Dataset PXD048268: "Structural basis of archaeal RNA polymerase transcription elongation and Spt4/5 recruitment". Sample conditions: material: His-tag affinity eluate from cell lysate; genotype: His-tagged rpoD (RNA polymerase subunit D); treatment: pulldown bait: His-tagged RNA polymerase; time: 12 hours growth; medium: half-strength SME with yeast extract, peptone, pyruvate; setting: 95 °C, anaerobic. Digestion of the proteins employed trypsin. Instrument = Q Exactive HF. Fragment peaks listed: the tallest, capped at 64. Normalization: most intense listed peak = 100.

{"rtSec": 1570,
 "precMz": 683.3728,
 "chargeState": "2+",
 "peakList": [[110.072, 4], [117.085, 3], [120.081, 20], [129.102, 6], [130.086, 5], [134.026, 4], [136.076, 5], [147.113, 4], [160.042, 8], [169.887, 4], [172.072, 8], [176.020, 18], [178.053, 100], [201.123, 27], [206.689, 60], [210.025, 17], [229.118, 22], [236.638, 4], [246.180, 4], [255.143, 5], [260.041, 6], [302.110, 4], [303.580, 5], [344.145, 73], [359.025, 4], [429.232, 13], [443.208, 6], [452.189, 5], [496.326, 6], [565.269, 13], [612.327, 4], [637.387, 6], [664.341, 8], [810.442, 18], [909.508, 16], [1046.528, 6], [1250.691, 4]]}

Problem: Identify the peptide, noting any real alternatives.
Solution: LDDIVGQEHIVK
Posterior probability: 99%
Competing matches: -

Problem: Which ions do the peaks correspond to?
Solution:
  147.113 y1
  246.180 y2
  496.326 y4
  810.442 y7
  909.508 y8
  229.118 b2
  344.145 b3
  129.102 y1-H2O
  130.086 y1-NH3
  201.123 a2
  452.189 internal GQEH
  110.072 H immonium

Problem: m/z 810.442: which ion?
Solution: m/z: 810.442 | Ion: y7 | Description: the last 7 residues (GQEHIVK), charge 1+

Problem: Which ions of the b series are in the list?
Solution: b2 and b3.